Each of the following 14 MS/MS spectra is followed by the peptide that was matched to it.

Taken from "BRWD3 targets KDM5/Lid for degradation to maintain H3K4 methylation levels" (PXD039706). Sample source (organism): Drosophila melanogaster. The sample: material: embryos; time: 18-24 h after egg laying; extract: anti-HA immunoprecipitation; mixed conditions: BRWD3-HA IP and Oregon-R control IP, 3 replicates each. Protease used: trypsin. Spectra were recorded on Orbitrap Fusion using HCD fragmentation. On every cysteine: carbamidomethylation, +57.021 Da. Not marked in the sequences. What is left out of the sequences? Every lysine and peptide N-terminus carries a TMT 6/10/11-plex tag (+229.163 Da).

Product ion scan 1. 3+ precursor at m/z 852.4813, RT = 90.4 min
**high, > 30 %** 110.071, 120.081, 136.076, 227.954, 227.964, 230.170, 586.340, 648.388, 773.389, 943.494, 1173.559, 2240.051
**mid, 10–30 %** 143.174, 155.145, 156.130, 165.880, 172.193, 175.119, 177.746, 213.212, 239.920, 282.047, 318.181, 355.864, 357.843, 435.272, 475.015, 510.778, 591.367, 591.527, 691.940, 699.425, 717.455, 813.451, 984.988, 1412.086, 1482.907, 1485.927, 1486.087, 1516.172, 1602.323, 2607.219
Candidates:
#1 QLDIVNLKPFYESDLFR: high
Stretches of unproven order: Q1-D3, V5-K8, P9-D14, L15-F16
Peak annotations: 120.081 Imm-F; 136.076 Imm-Y; 175.119 y1; 230.170 whole tag; 435.272 y3; 586.340 b3; 691.940 b8²⁺; 699.425 b4; 813.451 y11-H2O²⁺; 1173.559 y9

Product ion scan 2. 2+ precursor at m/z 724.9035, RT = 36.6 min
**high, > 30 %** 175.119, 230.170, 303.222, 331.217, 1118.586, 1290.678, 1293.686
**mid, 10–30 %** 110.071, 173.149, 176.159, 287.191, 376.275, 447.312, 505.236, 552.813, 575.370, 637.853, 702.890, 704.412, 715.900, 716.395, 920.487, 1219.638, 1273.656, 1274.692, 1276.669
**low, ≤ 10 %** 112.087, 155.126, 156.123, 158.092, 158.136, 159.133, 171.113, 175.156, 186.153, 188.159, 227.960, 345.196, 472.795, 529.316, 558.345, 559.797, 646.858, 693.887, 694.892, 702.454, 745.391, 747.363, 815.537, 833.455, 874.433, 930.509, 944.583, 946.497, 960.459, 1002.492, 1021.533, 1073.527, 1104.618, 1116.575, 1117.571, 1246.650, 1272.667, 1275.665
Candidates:
#1 TPTSEEQAK: very high
Stretches of unproven order: none
Peak annotations: 230.170 whole tag; 303.222 a1; 331.217 b1; 376.275 y1; 447.312 y2; 529.316 b3; 558.345 y3-NH3; 559.797 y8²⁺; 575.370 y3; 704.412 y4; 715.900 precursor-H2O²⁺; 716.395 precursor-NH3²⁺; 745.391 b5; 833.455 y5; 874.433 b6; 920.487 y6; 1002.492 b7; 1021.533 y7; 1073.527 b8; 1118.586 y8

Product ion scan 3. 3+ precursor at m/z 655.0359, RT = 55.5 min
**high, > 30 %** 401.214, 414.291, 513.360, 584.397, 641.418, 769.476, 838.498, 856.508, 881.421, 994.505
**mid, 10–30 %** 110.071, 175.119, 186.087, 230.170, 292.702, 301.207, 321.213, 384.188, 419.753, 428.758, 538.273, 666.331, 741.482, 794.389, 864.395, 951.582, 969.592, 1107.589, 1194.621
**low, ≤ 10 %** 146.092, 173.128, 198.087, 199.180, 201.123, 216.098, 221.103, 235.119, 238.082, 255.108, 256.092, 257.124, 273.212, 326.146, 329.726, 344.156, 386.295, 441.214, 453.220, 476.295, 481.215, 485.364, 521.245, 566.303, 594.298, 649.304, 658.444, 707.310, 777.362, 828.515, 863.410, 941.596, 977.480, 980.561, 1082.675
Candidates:
#1 ALVAGQSLISQQHPER: very high
Stretches of unproven order: P14-E15
Peak annotations: 110.071 Imm-H; 173.128 int. SL-CO; 175.119 y1; 186.087 int. GQ; 198.087 int. QS-H2O; 201.123 int. SL; 216.098 int. QS; 230.170 whole tag; 235.119 int. HP; 257.124 int. QQ; 273.212 a1; 301.207 b1; 326.146 int. SQQ-H2O; 344.156 int. SQQ; 384.188 y3-NH3; 386.295 a2; 401.214 y3; 414.291 b2; 441.214 y7²⁺; 481.215 int. SQQH; 485.364 a3; 513.360 b3; 521.245 y4-NH3; 538.273 y4; 584.397 b4; 641.418 b5; 649.304 y5-NH3; 666.331 y5; 741.482 a6; 769.476 b6; 777.362 y6-NH3; 794.389 y6; 828.515 a7; 838.498 b7-H2O; 856.508 b7; 863.410 y7-H2O; 864.395 y7-NH3; 881.421 y7; 941.596 a8; 951.582 b8-H2O; 969.592 b8; 977.480 y8-NH3; 994.505 y8; 1082.675 b9; 1107.589 y9; 1194.621 y10

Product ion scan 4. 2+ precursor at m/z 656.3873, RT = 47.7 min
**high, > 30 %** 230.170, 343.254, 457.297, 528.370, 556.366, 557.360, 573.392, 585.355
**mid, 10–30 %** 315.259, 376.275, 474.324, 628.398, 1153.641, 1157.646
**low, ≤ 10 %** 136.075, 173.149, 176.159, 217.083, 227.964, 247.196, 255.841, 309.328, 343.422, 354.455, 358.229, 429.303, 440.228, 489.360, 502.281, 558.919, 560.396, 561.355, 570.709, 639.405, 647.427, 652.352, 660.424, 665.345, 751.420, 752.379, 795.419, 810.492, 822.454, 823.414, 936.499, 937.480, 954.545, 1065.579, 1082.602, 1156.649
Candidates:
#1 QGSYSALK: high
Stretches of unproven order: G2-S3
Peak annotations: 136.075 Imm-Y; 230.170 whole tag; 358.229 b1; 376.275 y1; 489.360 y2; 502.281 b3; 560.396 y3; 647.427 y4; 665.345 b4; 752.379 b5; 795.419 a6; 810.492 y5; 823.414 b6; 936.499 b7; 954.545 y7

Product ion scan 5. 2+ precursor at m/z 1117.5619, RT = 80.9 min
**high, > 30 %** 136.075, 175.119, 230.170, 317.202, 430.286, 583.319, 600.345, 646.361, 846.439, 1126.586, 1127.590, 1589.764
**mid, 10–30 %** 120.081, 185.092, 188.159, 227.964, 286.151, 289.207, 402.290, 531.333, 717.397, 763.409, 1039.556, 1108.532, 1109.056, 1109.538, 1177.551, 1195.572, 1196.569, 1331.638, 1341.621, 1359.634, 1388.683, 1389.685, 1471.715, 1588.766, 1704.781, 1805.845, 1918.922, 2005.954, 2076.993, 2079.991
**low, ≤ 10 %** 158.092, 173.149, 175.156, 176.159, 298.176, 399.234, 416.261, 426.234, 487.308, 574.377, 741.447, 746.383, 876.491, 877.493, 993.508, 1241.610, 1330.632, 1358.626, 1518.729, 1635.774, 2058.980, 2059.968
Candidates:
#1 SLTDAEFDSYIYPSLQR: very high
Stretches of unproven order: P13-S14, L15-Q16
Peak annotations: 120.081 Imm-F; 136.075 Imm-Y; 158.092 y1-NH3; 175.119 y1; 185.092 int. PS; 230.170 whole tag; 286.151 y2-NH3; 289.207 a1; 298.176 int. PSL; 317.202 b1; 399.234 y3-NH3; 402.290 a2; 416.261 y3; 426.234 int. PSLQ; 430.286 b2; 531.333 b3; 583.319 y5-NH3; 600.345 y5; 646.361 b4; 717.397 b5; 746.383 y6-NH3; 763.409 y6; 846.439 b6; 876.491 y7; 993.508 b7; 1039.556 y8; 1108.532 b8; 1109.056 precursor-NH3²⁺; 1109.538 b8 isotope; 1126.586 y9; 1127.590 y9 isotope; 1177.551 b9-H2O; 1195.572 b9; 1196.569 b9 isotope; 1241.610 y10; 1330.632 a10; 1358.626 b10; 1388.683 y11; 1471.715 b11; 1588.766 y13

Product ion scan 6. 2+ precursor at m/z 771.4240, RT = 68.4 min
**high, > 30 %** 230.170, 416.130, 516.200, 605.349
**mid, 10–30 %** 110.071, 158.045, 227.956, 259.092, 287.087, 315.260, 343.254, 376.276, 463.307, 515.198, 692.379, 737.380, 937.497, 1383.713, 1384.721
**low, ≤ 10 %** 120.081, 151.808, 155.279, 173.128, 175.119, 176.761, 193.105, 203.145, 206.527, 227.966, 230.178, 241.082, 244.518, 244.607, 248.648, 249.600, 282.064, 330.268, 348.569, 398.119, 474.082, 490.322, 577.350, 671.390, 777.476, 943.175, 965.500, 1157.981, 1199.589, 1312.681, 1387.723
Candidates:
#1 LFDSICNSK: very high
Stretches of unproven order: none
Peak annotations: 120.081 Imm-F; 230.170 whole tag; 315.260 a1; 343.254 b1; 376.276 y1; 463.307 y2; 490.322 b2; 577.350 y3; 605.349 b3; 692.379 b4; 737.380 y4; 937.497 y6; 965.500 b6; 1199.589 y8

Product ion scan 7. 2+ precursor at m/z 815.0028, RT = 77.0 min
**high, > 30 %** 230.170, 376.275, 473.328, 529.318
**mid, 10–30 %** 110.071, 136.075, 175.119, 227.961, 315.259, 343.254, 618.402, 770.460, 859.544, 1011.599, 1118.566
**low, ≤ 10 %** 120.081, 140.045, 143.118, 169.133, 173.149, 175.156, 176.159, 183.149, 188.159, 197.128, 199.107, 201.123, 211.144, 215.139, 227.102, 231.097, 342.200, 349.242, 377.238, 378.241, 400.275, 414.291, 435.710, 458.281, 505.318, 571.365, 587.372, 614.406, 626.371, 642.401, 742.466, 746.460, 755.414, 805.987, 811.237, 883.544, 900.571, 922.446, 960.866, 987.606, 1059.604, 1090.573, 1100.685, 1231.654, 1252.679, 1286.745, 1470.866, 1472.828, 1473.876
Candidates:
#1 IADIQLQLEK: very high
Stretches of unproven order: none
Peak annotations: 230.170 whole tag; 315.259 a1; 343.254 b1; 376.275 y1; 414.291 b2; 505.318 y2; 529.318 b3; 614.406 a4; 618.402 y3; 642.401 b4; 742.466 a5; 746.460 y4; 770.460 b5; 859.544 y5; 883.544 b6; 987.606 y6; 1011.599 b7; 1100.685 y7; 1286.745 y9

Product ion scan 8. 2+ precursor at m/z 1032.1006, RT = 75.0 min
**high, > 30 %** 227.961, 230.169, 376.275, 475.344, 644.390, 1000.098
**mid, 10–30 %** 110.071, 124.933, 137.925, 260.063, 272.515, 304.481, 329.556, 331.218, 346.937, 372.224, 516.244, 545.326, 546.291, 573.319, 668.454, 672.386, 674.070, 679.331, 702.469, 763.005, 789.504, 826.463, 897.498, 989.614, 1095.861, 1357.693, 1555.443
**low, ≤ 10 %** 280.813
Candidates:
#1 TQNVM[Oxidation]AALSISNIVK: very high
Stretches of unproven order: Q2-N3, M5-L8, S9-I10, N12-I13
Peak annotations: 230.169 whole tag; 331.218 b1; 376.275 y1; 475.344 y2; 545.326 a3; 573.319 b3; 644.390 a4; 672.386 b4; 702.469 y4; 789.504 y5; 826.463 b6-CH4SO; 897.498 b7-CH4SO; 989.614 y7; 1000.098 precursor-CH4SO²⁺

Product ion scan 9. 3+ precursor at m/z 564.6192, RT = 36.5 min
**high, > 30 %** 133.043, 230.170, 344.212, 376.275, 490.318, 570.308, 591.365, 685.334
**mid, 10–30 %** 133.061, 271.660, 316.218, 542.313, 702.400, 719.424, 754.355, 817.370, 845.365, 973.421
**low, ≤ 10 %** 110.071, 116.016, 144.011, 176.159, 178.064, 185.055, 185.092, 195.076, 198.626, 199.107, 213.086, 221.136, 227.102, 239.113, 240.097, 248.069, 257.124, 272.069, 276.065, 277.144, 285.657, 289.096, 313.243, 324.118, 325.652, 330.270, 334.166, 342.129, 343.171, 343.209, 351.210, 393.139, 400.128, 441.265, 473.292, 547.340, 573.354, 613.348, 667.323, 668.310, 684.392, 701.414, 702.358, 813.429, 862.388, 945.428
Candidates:
#1 NPEDCQQTNK: very high
Stretches of unproven order: none
Peak annotations: 133.043 Imm-C(cam); 199.107 int. PE-CO; 227.102 int. PE; 230.170 whole tag; 248.069 int. DC-CO; 257.124 int. QQ; 276.065 int. DC; 289.096 int. CQ; 316.218 a1; 324.118 int. PED-H2O; 342.129 int. PED; 344.212 b1; 351.210 y4-H2O²⁺; 376.275 y1; 441.265 b2; 473.292 y2-NH3; 490.318 y2; 542.313 a3; 570.308 b3; 573.354 y3-H2O; 591.365 y3; 667.323 b4-H2O; 668.310 b4-NH3; 685.334 b4; 701.414 y4-H2O; 702.400 y4-NH3; 719.424 y4; 817.370 a5; 845.365 b5; 945.428 a6; 973.421 b6

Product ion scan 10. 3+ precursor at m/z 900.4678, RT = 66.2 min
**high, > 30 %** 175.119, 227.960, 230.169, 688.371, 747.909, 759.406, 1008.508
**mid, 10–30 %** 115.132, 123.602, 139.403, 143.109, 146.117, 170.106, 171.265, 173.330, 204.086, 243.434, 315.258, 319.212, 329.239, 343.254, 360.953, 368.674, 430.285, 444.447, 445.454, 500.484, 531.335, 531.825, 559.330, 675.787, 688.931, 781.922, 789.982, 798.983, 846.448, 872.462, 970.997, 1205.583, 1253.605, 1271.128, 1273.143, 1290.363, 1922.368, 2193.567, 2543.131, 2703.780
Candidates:
#1 LSEEAPSFDKEPSNSSTFLR: high
Stretches of unproven order: P6-D9, P12-L19
Peak annotations: 175.119 y1; 230.169 whole tag; 315.258 a1; 343.254 b1; 430.285 b2; 531.335 a3; 559.330 b3; 688.371 b4; 747.909 y11²⁺; 759.406 b5; 781.922 b10²⁺; 846.448 b11²⁺; 970.997 y15²⁺; 1008.508 y9; 1205.583 b9

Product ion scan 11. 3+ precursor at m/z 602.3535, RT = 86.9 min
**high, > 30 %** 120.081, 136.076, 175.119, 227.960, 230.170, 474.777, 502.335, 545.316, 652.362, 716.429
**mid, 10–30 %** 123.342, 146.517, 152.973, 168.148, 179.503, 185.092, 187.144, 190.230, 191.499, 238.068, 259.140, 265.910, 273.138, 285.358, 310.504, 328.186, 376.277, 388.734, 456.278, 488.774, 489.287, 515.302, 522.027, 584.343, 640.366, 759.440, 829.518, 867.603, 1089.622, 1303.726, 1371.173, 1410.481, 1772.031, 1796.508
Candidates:
#1 SRPSFATIVDIITR: high
Stretches of unproven order: S1-T7, V9-D10, I11-T13
Peak annotations: 120.081 Imm-F; 175.119 y1; 185.092 int. PS; 230.170 whole tag; 259.140 y2-NH3; 328.186 int. IVD; 456.278 b2-NH3; 488.774 b7²⁺; 502.335 y4; 545.316 b8²⁺; 640.366 b4-NH3; 652.362 b10²⁺; 716.429 y6; 829.518 y7; 1089.622 b8; 1303.726 b10

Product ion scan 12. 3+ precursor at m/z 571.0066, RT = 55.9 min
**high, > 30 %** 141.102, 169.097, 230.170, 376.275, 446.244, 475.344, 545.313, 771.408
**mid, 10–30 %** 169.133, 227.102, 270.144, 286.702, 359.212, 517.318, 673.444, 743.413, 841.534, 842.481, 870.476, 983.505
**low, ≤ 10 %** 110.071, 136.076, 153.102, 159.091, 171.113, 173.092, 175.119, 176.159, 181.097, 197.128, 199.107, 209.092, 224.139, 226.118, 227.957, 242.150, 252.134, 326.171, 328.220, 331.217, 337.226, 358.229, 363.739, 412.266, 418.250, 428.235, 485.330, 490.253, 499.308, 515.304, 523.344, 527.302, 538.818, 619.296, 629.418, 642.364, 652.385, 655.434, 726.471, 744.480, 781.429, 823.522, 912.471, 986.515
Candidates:
#1 ESVPEVPATPVK: very high
Stretches of unproven order: none
Peak annotations: 141.102 int. PA-CO; 169.097 int. PA; 169.133 int. VP-CO; 171.113 int. TP-CO; 173.092 int. AT; 181.097 int. TP-H2O; 197.128 int. VP; 199.107 int. TP; 209.092 int. PE-H2O; 227.102 int. PE; 230.170 whole tag; 252.134 int. PAT-H2O; 270.144 int. PAT; 286.702 y3²⁺; 326.171 int. VPE; 328.220 y4-H2O²⁺; 331.217 a1; 337.226 y4²⁺; 359.212 b1; 363.739 y5-H2O²⁺; 376.275 y1; 412.266 y6-H2O²⁺; 418.250 a2; 428.235 b2-H2O; 446.244 b2; 475.344 y2; 517.318 a3; 527.302 b3-H2O; 545.313 b3; 642.364 b4; 655.434 y4-H2O; 673.444 y4; 726.471 y5-H2O; 743.413 a5; 744.480 y5; 771.408 b5; 823.522 y6-H2O; 841.534 y6; 842.481 a6; 870.476 b6

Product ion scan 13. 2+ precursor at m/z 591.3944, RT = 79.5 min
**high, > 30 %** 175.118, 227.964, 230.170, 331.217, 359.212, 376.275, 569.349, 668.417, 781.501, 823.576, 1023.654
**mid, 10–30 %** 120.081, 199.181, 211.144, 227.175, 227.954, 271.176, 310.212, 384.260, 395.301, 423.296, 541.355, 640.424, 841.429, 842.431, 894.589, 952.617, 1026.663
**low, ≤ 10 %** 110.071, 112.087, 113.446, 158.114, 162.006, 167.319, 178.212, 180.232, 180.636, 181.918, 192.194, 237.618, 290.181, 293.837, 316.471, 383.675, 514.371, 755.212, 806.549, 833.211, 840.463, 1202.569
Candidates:
#1 EPLVILIR: very high
Stretches of unproven order: P2-L3
Peak annotations: 112.087 Imm-R-NH3; 175.118 y1; 199.181 int. IL-CO; 211.144 int. PL; 227.175 int. IL; 230.170 whole tag; 271.176 y2-NH3; 310.212 int. PLV; 331.217 a1; 359.212 b1; 384.260 y3-NH3; 423.296 int. PLVI; 514.371 y4; 541.355 a3; 569.349 b3; 640.424 a4; 668.417 b4; 781.501 b5; 806.549 y7-NH3; 823.576 y7; 894.589 b6

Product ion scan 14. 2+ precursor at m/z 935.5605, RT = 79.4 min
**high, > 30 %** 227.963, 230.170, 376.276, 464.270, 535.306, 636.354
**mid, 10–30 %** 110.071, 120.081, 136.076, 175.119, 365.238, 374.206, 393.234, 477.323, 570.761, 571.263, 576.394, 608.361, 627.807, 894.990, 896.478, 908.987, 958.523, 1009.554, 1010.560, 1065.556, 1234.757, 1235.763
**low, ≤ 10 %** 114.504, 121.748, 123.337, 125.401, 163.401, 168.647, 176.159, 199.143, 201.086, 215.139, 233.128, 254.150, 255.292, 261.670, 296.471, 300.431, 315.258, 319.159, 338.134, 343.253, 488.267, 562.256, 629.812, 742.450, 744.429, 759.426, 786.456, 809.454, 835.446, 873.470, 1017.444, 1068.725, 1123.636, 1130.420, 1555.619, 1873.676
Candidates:
#1 YAATPYLLTAVTK: very high
Stretches of unproven order: P5-Y6, L8-A10
Peak annotations: 136.076 Imm-Y; 230.170 whole tag; 365.238 a1; 374.206 int. PYL; 376.276 y1; 393.234 b1; 464.270 b2; 477.323 y2; 535.306 b3; 576.394 y3; 608.361 a4; 636.354 b4; 896.478 b6; 1009.554 b7; 1010.560 b7 isotope; 1234.757 y9; 1235.763 y9 isotope